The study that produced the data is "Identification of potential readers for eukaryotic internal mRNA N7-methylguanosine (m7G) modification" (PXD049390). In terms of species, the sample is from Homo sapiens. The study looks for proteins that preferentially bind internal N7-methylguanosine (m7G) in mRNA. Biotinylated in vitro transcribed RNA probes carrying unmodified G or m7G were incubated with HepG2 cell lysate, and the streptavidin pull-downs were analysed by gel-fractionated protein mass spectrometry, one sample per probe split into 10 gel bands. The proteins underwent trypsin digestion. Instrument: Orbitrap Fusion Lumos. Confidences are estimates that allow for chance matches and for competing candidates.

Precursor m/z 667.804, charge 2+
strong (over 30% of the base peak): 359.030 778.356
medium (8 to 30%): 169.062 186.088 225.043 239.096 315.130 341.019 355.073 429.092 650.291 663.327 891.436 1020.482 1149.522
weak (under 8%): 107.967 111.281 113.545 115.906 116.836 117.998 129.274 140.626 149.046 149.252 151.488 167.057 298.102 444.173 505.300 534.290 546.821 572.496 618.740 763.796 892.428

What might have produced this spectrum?
GQEEIDEAC(cam)KR
Assignment confidence: 99%

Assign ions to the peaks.
534.29: y4, 663.33: y5 +E, 778.36: y6 +D, 891.44: y7 +I, 1020.48: y8 +E, 1149.52: y9 +E, 186.09: b2 +GQ, 315.13: b3 +E, 444.17: b4 +E, 169.06: b2-17, 298.10: b3-17

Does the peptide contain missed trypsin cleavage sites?
1, on the C-terminal side of K10.